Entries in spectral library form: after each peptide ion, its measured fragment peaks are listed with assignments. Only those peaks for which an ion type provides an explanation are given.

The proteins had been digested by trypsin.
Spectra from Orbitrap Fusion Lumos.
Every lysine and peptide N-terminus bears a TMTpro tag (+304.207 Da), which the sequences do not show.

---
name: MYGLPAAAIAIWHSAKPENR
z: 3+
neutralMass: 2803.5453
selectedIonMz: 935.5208
msms:
  - [305.214, 11, "intact tag"]
  - [311.171, 7, "PAAA internal"]
  - [436.255, 15, "b1"]
  - [515.256, 21, "y4"]
  - [621.846, 10, "y8 2+"]
  - [656.340, 14, "b3"]
  - [688.431, 100, "SAKP internal"]
  - [714.886, 8, "y9 2+"]
  - [741.433, 6, "a4"]
  - [769.424, 46, "b4"]
  - [771.428, 8, "y10 2+"]
  - [929.846, 9, "parent-NH3 3+"]
  - [1079.590, 16, "b8"]
  - [1105.628, 27, "y7"]
  - [1185.151, 7, "y19 2+"]
  - [1242.683, 27, "y8"]
  - [1263.715, 11, "b10"]
  - [1428.767, 20, "y9"]
  - [1541.856, 7, "y10"]
  - [1612.881, 9, "y11"]
  - [2036.137, 7, "y16"]
How sure: 0.99